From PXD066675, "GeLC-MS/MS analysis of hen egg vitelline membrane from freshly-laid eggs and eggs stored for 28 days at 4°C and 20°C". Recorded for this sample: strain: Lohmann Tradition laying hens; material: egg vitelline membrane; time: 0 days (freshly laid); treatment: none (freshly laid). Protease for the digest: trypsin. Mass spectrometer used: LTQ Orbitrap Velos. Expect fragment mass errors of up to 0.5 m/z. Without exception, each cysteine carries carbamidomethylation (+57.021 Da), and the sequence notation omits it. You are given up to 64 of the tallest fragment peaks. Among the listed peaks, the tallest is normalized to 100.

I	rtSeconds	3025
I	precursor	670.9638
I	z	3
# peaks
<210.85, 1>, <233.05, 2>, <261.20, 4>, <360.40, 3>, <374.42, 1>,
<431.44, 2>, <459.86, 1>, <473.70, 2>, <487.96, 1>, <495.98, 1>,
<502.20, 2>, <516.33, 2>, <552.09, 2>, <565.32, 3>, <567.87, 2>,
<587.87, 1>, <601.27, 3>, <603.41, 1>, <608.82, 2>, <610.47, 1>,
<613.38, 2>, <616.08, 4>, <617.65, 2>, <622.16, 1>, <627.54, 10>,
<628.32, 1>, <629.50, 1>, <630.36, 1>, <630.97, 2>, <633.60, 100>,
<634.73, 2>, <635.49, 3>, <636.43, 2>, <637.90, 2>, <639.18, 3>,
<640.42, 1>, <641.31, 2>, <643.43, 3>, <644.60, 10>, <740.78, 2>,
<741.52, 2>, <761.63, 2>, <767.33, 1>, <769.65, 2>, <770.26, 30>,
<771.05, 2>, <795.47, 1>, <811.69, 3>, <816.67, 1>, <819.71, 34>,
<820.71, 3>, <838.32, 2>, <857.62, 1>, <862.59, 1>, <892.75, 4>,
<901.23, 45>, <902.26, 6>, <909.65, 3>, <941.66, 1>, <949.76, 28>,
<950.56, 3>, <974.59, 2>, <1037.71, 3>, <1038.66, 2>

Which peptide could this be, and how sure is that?
- IPYVGCFHGANETTCER, probability 99%

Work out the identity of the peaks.
y3++ 233.05, y4 565.32, y7 909.65, y9 1037.71, y12++ 741.52, y13++ 770.26, y14++ 819.71, y15++ 901.23, y16++ 949.76, y16+++ 633.60, b10++ 552.09, y16-H2O+++ 627.54, y9 isotope 1038.66

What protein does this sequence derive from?
HEP21 secreted LY6/PLAUR domain containing, MHCB region (HEP21, E6N1V2), residues 29 to 45.

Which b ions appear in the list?
b10.

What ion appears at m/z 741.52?
The identity of the m/z 741.52 peak is y12++: the last 12 residues (CFHGANETTCER), charge 2+.